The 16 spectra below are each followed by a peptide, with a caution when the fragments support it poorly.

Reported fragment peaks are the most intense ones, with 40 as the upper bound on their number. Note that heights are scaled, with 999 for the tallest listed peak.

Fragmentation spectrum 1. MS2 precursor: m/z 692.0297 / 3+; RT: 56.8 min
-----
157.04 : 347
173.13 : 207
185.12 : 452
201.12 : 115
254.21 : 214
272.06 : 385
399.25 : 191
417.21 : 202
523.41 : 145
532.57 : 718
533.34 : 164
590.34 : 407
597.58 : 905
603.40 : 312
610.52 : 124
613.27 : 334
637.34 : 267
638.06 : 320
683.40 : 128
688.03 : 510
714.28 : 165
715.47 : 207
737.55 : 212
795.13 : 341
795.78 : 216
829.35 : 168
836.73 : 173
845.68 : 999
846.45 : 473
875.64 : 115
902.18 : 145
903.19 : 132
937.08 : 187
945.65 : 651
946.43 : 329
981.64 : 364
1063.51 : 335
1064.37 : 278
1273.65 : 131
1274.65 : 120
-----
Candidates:
1. IASITDVTPIPHN(+0.98)GC(+57.02)RPPK [very likely]
Matched intensity: 53%; Stretches of unproven order: I1-A2, P9-I10, P11-H12, G14-K19
Assigned peaks: 714.28: y6; 829.35: y7; 1063.51: y9; 532.57: y9 2+; 1273.65: y11; 637.34: y11 2+; 688.03: y12 2+; 737.55: y13 2+; 795.13: y14 2+; 845.68: y15 2+; 902.18: y16 2+; 945.65: y17 2+; 185.12: b2; 272.06: b3; 254.21: b3-H2O; 157.04: a2; 1064.37: y9 13C; 1274.65: y11 13C

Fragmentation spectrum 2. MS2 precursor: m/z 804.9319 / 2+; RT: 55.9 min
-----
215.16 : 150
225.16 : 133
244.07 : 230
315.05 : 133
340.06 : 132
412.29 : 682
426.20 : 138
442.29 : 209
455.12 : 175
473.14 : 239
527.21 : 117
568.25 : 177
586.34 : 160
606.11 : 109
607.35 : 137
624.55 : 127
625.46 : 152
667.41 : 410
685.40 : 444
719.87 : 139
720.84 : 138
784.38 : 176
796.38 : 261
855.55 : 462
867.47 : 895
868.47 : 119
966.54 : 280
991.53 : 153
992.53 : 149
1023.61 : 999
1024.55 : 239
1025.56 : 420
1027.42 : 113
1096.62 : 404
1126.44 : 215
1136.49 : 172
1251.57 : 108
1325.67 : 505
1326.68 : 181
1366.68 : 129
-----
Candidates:
1. GLINN(+0.98)AGLAVGTDPAPK [toss-up]
2. GLIN(+0.98)NAGLAVGTDPAPK [toss-up]
Assigned peaks for the leading candidate: 244.07: y2; 412.29: y4; 527.21: y5; 685.40: y7; 784.38: y8; 855.55: y9; 1025.56: y11; 1096.62: y12; 1325.67: y14; 719.87: y15 2+; 1326.68: y14 13C

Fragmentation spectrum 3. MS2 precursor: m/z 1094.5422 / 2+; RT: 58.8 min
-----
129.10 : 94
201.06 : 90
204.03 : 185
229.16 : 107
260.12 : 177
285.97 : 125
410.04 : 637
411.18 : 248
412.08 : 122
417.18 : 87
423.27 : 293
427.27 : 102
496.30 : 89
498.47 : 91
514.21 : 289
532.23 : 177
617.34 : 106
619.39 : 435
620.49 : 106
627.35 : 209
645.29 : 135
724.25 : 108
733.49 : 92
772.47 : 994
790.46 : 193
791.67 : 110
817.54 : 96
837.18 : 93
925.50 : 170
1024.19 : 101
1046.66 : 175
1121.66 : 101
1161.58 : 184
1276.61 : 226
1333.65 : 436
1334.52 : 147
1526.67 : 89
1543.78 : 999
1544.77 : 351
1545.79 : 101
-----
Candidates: unassigned

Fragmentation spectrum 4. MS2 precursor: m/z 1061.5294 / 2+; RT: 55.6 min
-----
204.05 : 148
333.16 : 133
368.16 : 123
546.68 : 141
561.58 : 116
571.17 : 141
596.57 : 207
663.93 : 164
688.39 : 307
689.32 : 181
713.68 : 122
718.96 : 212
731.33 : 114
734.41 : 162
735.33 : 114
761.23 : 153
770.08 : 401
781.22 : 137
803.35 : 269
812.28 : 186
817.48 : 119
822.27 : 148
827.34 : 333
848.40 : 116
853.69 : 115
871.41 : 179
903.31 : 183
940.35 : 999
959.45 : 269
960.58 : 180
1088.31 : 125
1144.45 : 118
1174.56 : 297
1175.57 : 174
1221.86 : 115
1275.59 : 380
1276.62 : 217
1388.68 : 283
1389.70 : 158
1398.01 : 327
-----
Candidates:
1. AQSVANYLTSQGVN(+0.98)GANLSAR [likely]
2. AQSVANYLTSQGVNGAN(+0.98)LSAR [long shot]
Assigned peaks for the leading candidate: 333.16: y3; 688.39: y7; 803.35: y8; 959.45: y10; 1174.56: y12; 1275.59: y13; 1388.68: y14; 571.17: b6; 734.41: b7; 368.16: b4-H2O; 689.32: y7 13C; 960.58: y10 13C; 1175.57: y12 13C; 1276.62: y13 13C; 1389.70: y14 13C

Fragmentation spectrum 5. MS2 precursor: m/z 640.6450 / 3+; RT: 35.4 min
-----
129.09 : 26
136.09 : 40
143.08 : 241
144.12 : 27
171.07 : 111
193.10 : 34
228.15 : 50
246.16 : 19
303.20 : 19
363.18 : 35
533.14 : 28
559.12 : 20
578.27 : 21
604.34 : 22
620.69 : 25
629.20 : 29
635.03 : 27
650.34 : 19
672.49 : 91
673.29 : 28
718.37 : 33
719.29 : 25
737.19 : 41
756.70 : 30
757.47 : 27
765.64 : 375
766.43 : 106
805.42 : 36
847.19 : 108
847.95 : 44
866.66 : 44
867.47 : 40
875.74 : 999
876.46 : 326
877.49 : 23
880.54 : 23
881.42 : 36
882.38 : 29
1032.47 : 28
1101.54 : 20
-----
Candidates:
1. AVGYGESRPVADNATEAGR [near certain]
Matched intensity: 66%; Peptide ends: one end was not made by the enzyme; Stretches of unproven order: A1-V2, S7-D12, T15-E16, A17-R19
Assigned peaks: 303.20: y3; 533.14: y5; 604.34: y6; 718.37: y7; 672.49: y13 2+; 737.19: y14 2+; 765.64: y15 2+; 847.19: y16 2+; 875.74: y17 2+; 171.07: b2; 228.15: b3; 143.08: a2; 363.18: a4; 136.09: Y immonium

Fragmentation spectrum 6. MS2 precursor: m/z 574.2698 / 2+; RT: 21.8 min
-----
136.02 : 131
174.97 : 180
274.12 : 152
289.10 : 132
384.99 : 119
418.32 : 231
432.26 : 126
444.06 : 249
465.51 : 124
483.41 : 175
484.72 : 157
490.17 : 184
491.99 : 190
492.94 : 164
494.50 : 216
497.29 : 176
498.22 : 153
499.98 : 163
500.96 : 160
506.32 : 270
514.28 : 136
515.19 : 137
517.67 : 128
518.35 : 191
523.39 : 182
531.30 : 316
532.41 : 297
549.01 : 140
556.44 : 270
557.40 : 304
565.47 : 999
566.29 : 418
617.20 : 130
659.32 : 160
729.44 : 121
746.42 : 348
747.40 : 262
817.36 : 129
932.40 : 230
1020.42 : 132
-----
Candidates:
1. QSDASQIENR [near certain]
Matched intensity: 35%; Peptide ends: one end was not made by the enzyme; Stretches of unproven order: Q1-S2
Assigned peaks: 174.97: y1; 289.10: y2; 418.32: y3; 531.30: y4; 659.32: y5; 746.42: y6; 817.36: y7; 932.40: y8; 617.20: b6; 514.28: y4-NH3; 565.47: p-H2O 2+

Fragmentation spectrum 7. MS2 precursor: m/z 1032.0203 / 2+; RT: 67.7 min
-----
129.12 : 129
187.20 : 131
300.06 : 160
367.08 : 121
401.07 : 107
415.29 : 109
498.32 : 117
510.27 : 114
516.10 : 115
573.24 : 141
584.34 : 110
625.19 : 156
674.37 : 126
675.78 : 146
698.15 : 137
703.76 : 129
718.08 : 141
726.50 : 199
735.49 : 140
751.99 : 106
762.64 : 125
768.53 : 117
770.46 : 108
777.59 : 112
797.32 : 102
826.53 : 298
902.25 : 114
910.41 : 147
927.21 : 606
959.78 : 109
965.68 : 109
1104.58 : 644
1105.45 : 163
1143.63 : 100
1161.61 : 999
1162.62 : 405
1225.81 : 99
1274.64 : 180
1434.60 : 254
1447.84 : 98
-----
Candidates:
1. LADESIC(+57.02)IGPPLATN(+0.98)SYLK [near certain]
Matched intensity: 58%; Stretches of unproven order: L1-D3, E4-S5, S16-K19
Assigned peaks: 510.27: y4; 625.19: y5; 726.50: y6; 797.32: y7; 910.41: y8; 1104.58: y10; 1161.61: y11; 1274.64: y12; 1434.60: y13; 718.08: y13 2+; 300.06: b3; 516.10: b5; 902.25: b8; 129.12: y1-H2O; 1143.63: y11-H2O; 498.32: b5-H2O; 401.07: a4; 1105.45: y10 13C; 1162.62: y11 13C

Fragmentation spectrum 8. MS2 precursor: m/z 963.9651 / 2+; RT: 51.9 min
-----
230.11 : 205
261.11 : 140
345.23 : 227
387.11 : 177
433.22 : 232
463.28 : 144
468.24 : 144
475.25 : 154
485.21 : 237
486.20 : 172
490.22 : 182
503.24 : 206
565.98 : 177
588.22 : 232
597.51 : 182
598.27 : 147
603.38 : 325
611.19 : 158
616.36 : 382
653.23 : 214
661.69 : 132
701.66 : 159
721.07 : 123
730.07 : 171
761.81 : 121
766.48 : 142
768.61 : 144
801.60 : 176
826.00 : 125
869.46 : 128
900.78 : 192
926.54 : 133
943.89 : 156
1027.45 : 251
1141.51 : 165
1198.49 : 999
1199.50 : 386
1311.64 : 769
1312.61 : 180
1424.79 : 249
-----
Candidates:
1. TQDSAIIGNTC(+57.02)LYGATGGK [likely]
2. TNESAIIGNTC(+57.02)LYGATGGK [long shot]
Assigned peaks for the leading candidate: 261.11: y3; 433.22: y5; 490.22: y6; 653.23: y7; 766.48: y8; 926.54: y9; 1027.45: y10; 1141.51: y11; 1198.49: y12; 1311.64: y13; 1424.79: y14; 230.11: b2; 503.24: b5; 616.36: b6; 485.21: b5-H2O; 475.25: a5; 588.22: a6; 345.23: b3 or y4-NH3; 1199.50: y12 13C; 1312.61: y13 13C

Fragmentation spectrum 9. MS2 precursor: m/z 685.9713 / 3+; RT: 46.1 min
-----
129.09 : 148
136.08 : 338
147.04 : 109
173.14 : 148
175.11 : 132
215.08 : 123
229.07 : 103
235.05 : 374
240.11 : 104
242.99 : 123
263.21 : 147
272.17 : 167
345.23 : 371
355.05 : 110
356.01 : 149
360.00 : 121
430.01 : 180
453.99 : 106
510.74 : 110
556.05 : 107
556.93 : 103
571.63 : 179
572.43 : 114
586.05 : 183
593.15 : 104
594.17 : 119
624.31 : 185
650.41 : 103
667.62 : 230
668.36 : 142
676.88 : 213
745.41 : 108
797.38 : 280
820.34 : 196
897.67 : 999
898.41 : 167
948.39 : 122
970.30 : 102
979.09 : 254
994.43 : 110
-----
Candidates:
1. VYSIMESHDGSIEC(+57.02)ASE(+14.02)K [long shot]
2. VYSIMESHDGSIE(+14.02)C(+57.02)ASEK [long shot]
Assigned peaks for the leading candidate: 147.04: y1; 994.43: y9; 667.62: y12 2+; 797.38: y14 2+; 897.67: y16 2+; 979.09: y17 2+; 263.21: b2; 594.17: b5; 129.09: y1-H2O; 272.17: y2-H2O; 235.05: a2; 136.08: Y immonium

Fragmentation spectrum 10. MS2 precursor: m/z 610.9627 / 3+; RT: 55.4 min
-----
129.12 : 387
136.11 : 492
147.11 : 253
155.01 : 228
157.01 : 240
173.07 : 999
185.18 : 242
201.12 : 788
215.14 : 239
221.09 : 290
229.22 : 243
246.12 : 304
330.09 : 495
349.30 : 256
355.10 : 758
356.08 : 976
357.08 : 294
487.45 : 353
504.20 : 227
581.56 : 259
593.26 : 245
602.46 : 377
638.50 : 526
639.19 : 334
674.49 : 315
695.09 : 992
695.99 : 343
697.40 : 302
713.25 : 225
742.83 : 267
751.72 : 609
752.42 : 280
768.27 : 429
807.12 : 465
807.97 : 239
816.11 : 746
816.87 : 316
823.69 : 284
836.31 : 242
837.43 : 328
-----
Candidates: not identified

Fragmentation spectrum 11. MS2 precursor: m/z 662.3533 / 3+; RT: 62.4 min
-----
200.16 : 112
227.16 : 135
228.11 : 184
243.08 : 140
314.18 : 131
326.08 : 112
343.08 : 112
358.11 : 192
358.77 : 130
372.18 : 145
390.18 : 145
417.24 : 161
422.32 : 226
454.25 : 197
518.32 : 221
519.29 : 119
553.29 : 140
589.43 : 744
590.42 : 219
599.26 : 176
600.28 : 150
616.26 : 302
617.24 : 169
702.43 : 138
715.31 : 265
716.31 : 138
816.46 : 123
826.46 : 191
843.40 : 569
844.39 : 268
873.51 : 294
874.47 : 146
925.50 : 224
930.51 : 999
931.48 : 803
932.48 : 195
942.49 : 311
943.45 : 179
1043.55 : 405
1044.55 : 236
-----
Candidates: unidentified

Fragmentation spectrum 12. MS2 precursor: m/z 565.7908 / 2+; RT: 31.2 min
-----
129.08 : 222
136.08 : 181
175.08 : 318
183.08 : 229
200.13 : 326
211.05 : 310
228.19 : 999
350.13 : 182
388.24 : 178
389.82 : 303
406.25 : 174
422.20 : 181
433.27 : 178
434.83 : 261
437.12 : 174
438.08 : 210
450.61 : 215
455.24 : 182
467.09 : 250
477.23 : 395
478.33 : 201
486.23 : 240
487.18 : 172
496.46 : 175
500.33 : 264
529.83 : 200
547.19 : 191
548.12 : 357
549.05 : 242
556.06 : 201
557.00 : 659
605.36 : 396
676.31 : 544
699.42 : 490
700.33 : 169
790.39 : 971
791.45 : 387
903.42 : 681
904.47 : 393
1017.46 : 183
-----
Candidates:
1. ININAQC(+71.04)QR [likely]
Assigned peaks: 175.08: y1; 477.23: y3; 605.36: y4; 676.31: y5; 790.39: y6; 903.42: y7; 1017.46: y8; 228.19: b2; 455.24: b4; 211.05: b2-NH3; 200.13: a2; 557.00: p-H2O 2+; 791.45: y6 13C; 904.47: y7 13C

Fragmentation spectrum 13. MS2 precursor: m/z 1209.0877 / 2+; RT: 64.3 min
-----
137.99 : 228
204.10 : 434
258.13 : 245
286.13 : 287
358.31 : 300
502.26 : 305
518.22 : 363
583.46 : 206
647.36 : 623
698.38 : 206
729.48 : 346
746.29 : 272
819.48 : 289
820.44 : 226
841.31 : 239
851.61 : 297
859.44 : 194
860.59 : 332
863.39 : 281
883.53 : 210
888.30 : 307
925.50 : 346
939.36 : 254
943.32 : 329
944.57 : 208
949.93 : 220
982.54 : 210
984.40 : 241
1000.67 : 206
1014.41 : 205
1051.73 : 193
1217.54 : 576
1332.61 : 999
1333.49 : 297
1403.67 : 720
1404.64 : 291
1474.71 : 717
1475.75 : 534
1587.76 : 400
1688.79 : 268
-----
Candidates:
1. WVESVQTLAAN(+0.98)GATELVEC(+57.02)GPGK [near certain]
Matched intensity: 68%; Stretches of unproven order: W1-V2, E3-S4, V5-Q6, G12-E15, G20-P21, G22-K23
Assigned peaks: 204.10: y2; 358.31: y4; 518.22: y5; 647.36: y6; 746.29: y7; 859.44: y8; 1217.54: y12; 1332.61: y13; 1403.67: y14; 1474.71: y15; 1587.76: y16; 1688.79: y17; 286.13: b2; 502.26: b4; 729.48: b6; 943.32: b8; 1014.41: b9; 925.50: b8-H2O; 258.13: a2; 1333.49: y13 13C; 1404.64: y14 13C; 1475.75: y15 13C

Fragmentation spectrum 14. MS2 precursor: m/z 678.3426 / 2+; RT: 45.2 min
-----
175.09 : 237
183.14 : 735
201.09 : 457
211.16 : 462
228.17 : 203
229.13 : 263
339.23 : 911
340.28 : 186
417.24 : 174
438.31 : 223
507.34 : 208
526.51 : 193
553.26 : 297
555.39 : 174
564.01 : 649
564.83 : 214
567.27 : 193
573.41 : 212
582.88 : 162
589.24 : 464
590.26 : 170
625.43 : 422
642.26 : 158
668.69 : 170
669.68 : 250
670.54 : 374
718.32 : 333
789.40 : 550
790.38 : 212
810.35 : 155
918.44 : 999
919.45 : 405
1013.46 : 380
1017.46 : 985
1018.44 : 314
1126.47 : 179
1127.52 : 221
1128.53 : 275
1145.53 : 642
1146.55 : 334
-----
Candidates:
1. PLQVEAEGDELR [near certain]
Matched intensity: 64%; Stretches of unproven order: P1-L2, G8-D9, E10-L11
Assigned peaks: 175.09: y1; 417.24: y3; 589.24: y5; 718.32: y6; 789.40: y7; 918.44: y8; 1017.46: y9; 1145.53: y10; 573.41: y10 2+; 211.16: b2; 339.23: b3; 438.31: b4; 567.27: b5; 1127.52: y10-H2O; 1128.53: y10-NH3; 183.14: a2; 590.26: y5 13C; 790.38: y7 13C; 919.45: y8 13C; 1018.44: y9 13C; 1146.55: y10 13C

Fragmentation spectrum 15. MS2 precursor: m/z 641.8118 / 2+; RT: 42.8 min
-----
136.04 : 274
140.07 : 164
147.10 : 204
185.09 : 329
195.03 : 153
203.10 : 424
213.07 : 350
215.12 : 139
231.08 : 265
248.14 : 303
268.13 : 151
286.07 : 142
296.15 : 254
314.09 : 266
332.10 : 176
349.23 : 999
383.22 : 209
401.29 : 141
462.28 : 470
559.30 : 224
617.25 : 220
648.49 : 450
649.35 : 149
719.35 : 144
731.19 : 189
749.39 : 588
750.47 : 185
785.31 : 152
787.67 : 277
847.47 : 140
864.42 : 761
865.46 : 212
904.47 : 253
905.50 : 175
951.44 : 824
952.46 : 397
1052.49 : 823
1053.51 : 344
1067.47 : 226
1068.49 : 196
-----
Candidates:
1. E(+14.02)STSDTWITTK [very likely]
Matched intensity: 70%; Stretches of unproven order: E1-S2
Assigned peaks: 147.10: y1; 248.14: y2; 349.23: y3; 462.28: y4; 648.49: y5; 749.39: y6; 864.42: y7; 951.44: y8; 1052.49: y9; 231.08: b2; 332.10: b3; 847.47: y7-NH3; 213.07: b2-H2O; 314.09: b3-H2O; 401.29: b4-H2O; 617.25: b6-H2O; 203.10: a2; 649.35: y5 13C; 750.47: y6 13C; 865.46: y7 13C; 952.46: y8 13C; 1053.51: y9 13C

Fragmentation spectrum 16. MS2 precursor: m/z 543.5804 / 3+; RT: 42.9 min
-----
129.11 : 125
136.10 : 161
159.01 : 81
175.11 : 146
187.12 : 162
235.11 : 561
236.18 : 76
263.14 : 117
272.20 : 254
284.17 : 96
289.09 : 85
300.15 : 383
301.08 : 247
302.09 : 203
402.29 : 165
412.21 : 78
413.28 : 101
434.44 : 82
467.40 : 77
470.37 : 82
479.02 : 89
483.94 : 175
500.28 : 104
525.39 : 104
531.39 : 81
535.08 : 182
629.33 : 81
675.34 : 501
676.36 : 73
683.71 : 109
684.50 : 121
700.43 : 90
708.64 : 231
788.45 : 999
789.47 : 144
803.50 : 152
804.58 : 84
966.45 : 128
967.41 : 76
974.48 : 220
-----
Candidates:
1. DFDDAVYC(+71.04)EAKPGK [toss-up]
Assigned peaks: 500.28: y5; 629.33: y6; 803.50: y7; 402.29: y7 2+; 966.45: y8; 483.94: y8 2+; 683.71: y12 2+; 263.14: b2; 129.11: y1-H2O; 187.12: y2-NH3; 284.17: y3-NH3; 235.11: a2; 136.10: Y immonium; 804.58: y7 13C; 967.41: y8 13C

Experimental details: Proteins were cut into peptides with trypsin. Acquisition details: instrument Orbitrap Fusion, fragmentation HCD. Fragments were measured at unit resolution, so match them within 0.5 m/z.